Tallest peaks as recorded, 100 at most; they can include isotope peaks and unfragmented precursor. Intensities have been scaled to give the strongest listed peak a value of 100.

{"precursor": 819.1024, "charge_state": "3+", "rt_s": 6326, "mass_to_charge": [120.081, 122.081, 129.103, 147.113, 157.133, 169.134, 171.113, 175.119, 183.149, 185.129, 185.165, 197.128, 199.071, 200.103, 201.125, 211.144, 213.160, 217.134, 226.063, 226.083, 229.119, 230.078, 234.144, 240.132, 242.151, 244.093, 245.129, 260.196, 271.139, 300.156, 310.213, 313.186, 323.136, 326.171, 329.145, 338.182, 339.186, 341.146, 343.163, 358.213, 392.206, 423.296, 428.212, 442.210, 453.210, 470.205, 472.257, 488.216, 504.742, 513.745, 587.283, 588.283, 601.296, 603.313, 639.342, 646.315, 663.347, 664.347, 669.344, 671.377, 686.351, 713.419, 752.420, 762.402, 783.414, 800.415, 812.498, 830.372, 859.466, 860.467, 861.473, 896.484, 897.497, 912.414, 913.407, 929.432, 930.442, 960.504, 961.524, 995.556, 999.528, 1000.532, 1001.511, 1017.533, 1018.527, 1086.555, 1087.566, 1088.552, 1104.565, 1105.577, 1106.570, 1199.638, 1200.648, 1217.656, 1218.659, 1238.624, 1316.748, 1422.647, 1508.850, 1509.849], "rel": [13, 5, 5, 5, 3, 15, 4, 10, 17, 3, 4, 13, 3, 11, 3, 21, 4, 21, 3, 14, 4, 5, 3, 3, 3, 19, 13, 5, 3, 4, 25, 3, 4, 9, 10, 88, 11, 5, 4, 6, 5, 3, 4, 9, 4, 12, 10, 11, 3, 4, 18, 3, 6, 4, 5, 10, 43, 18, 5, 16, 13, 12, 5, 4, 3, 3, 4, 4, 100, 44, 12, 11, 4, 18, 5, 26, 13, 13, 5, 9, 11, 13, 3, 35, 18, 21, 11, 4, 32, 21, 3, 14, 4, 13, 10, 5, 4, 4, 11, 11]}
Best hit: ENPFINDVPIVLSGTPVPLDYR (99%)
Error: +2.4 ppm; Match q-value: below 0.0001; Species: Solanum lycopersicum; Observed mass: 2454.285 Da; Residues whose order the peaks leave open: E1-N2, N6-D7, P9-V11, P18-L19
Peak identities: Imm-F at 120.081; int(VP-28) at 169.134; y(1) at 175.119; int(PI-28) at 183.149; int(IV-28) at 185.165; int(VP) at 197.128; int(LS) at 201.125; int(PI) at 211.144; int(IV) at 213.160; int(PF-28) at 217.134; b(2)-18 at 226.083; int(LD) at 229.119; int(ND) at 230.078; b(2) at 244.093; int(PF) at 245.129; int(VPI) at 310.213; b(3)-18 at 323.136; int(PLD) at 326.171; int(NDV) at 329.145; y(2) at 338.182; y(2) iso1 at 339.186; b(3) at 341.146; int(IND) at 343.163; int(PFI) at 358.213; int(PIVL) at 423.296; y(3) at 453.210; b(4)-18 at 470.205; y(8)-17^2 at 472.257; b(4) at 488.216; int(PFIND) at 587.283; int(PFIND) iso1 at 588.283; b(5) at 601.296; y(5)-17 at 646.315; y(5) at 663.347; y(5) iso1 at 664.347; int(PFINDV) at 686.351; y(6) at 762.402; b(7) at 830.372; y(7) at 859.466; y(7) iso1 at 860.467; y(7) iso2 at 861.473; b(8)-17 at 912.414; b(8) at 929.432; b(8) iso1 at 930.442; y(8) at 960.504; y(9)-18 at 999.528; y(9)-18 iso1 at 1000.532; y(9) at 1017.533; y(9) iso1 at 1018.527; y(10)-18 at 1086.555; y(10)-18 iso1 at 1087.566; y(10) at 1104.565; y(10) iso1 at 1105.577; y(11)-18 at 1199.638; y(11)-18 iso1 at 1200.648; y(11) at 1217.656; y(11) iso1 at 1218.659; b(11) at 1238.624; y(14)-18 at 1508.850; y(14)-17 at 1509.849

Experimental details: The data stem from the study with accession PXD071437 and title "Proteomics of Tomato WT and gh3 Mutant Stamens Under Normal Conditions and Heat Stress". The sample was obtained from Solanum lycopersicum. Experimental condition: strain: Micro-Tom; material: stamens from 10 mm floral buds. Protease for the digest: trypsin. The instrument was Q Exactive.